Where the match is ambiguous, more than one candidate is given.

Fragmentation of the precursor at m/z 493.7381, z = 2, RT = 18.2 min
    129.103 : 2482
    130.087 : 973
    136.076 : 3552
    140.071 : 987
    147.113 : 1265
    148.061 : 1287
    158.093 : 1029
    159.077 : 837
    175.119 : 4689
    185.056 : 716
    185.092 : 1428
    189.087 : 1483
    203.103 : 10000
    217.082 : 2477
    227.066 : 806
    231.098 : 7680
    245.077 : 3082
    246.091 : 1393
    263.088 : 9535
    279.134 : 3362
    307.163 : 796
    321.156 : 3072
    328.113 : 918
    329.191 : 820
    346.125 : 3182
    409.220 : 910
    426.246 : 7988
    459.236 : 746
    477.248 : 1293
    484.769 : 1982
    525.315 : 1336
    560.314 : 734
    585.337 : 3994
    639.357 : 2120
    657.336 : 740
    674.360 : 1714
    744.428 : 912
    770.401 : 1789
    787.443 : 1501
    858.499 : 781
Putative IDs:
1) SEMNVPPGR [0.99]
Mods: none | Theoretical neutral mass: 985.4651 Da | Share of listed intensity explained: 26% | Measured neutral mass: 985.462 Da
Fragment matches: y1-NH3 at 158.093 | y1 at 175.119 | a2 at 189.087 | b2 at 217.082 | y3 at 329.191 | y4-NH3 at 409.220 | y4 at 426.246 | y5 at 525.315 | y6 at 639.357 | y7 at 770.401

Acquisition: The material is from Moorella thermoacetica ATCC 39073. Proteomics of the Moorella thermoacetica-CdS photosynthetic biohybrid system, aiming to clarify electron transport, CO2 fixation and energy production. Sample conditions: strain: ATCC 39073. Digestion: trypsin. The instrument in this experiment was Orbitrap Fusion Lumos; ions were fragmented by HCD.